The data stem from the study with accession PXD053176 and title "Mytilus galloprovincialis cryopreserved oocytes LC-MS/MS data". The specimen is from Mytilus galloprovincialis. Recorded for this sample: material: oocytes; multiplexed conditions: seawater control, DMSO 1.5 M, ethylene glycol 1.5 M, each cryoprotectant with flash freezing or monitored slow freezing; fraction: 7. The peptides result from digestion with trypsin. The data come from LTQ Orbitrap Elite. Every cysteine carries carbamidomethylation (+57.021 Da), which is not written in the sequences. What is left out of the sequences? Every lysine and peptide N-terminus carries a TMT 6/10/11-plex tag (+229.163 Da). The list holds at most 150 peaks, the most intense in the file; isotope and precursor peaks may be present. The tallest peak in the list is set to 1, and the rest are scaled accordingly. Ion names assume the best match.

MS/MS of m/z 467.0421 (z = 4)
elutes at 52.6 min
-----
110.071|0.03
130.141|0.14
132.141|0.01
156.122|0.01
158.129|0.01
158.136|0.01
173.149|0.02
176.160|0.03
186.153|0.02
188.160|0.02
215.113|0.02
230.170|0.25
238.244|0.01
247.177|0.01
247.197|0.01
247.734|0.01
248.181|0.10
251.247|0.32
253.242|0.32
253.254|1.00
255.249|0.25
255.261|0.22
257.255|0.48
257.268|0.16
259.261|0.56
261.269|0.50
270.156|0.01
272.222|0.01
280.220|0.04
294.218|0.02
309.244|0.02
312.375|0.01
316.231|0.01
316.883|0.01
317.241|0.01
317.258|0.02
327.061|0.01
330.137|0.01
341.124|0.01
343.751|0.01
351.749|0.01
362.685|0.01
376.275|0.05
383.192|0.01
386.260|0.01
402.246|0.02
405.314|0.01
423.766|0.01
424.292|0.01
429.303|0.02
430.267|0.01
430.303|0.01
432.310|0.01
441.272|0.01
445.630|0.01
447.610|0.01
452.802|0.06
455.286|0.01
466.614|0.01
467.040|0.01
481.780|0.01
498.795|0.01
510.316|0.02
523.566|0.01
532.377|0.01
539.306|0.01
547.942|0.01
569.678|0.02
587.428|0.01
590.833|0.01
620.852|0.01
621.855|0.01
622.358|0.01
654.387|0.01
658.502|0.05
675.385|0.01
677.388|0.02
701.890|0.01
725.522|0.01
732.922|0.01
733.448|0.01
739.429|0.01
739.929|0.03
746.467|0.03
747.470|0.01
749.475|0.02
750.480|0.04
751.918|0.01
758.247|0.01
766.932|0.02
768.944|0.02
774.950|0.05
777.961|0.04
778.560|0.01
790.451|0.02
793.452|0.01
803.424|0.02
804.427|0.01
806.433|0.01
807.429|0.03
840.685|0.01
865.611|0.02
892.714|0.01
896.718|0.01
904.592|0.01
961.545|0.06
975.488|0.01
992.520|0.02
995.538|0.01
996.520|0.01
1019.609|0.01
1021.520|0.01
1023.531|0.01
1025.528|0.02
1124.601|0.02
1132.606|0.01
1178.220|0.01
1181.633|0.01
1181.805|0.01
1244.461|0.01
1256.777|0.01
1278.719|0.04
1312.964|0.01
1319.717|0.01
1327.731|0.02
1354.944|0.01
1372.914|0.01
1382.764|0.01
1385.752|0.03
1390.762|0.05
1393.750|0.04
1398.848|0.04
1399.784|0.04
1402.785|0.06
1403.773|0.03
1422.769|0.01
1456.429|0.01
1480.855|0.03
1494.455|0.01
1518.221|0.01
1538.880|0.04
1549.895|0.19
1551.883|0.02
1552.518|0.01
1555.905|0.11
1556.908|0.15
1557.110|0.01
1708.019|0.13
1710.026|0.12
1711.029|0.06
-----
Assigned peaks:
  376.275 y1+
  424.292 y3++
  904.592 y4+
  452.802 y4++
  510.316 y5++
  1278.719 y7+
  587.428 b1+
  294.218 b1++
  343.751 b2++
  423.766 b3++
  961.545 b4+
  1132.606 b6+
  658.502 a2+
  467.040 prec++++
  230.170 intact tag
  130.141 reporter ion
Putative IDs:
  KVCDGNKK | 0.90
Modifications: only the fixed ones
Calculated monoisotopic mass: 1864.1376 Da
Mass error: +0.9 ppm
Matched intensity: 10%
Backbone bonds with an ion: 7 of 7
From protein: T-complex protein 1 subunit zeta (MGAL_10B007667, A0A8B6F9J1)
Protein positions: 280-287
Organism: Mytilus galloprovincialis
Precursor neutral mass: 1864.139 Da
Order taken from the database: none